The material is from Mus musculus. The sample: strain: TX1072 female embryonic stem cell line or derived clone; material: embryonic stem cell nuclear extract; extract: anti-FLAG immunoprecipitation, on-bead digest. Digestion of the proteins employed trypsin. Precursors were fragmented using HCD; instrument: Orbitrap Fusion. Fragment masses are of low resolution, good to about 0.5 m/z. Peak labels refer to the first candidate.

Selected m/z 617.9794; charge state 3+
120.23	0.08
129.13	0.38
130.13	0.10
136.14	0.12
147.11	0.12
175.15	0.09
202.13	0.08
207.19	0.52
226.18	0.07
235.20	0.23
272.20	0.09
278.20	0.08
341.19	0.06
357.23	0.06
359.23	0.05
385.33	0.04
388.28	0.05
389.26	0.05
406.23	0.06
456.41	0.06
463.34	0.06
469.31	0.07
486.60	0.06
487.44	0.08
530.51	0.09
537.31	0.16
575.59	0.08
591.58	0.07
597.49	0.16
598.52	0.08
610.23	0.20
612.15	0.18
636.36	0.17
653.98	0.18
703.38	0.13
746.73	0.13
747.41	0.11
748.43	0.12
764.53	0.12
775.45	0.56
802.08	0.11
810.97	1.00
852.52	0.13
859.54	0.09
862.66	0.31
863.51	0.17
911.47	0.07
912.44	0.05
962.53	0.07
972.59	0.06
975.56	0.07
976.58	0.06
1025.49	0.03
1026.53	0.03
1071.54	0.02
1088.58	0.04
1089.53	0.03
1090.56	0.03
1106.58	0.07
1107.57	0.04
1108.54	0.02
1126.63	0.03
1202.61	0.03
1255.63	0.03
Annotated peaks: 120.23 [F immonium]; 129.13 [y1-18]; 147.11 [y1]; 226.18 [b2]; 235.20 [b4(2+)]; 278.20 [y2]; 388.28 [y3-18]; 389.26 [y3-17]; 406.23 [y3]; 456.41 [y7(2+)]; 469.31 [b4]; 537.31 [y4]; 575.59 [y14(3+)]; 597.49 [b5]; 598.52 [b5 M+1]; 612.15 [precursor-18(3+)]; 636.36 [y5]; 747.41 [y6-17]; 764.53 [y6]; 862.66 [y14(2+)]; 911.47 [y7]; 912.44 [y7 M+1]; 1025.49 [y8]; 1071.54 [b9-17]; 1088.58 [b9]; 1089.53 [b9 M+1]; 1126.63 [y9]; 1255.63 [y10]
Rank 1: KPGWKETNFQVMQMK
Reliability: 99%
Lower-ranked matches: none close
Modifications: none
Formula: C83H130N22O22S2
Theoretical neutral mass: 1850.9171 Da
Mass error: -0.4 ppm
Explained intensity: 38%
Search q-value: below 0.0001
Measured neutral mass: 1850.916 Da
Order taken from the database: G3-W4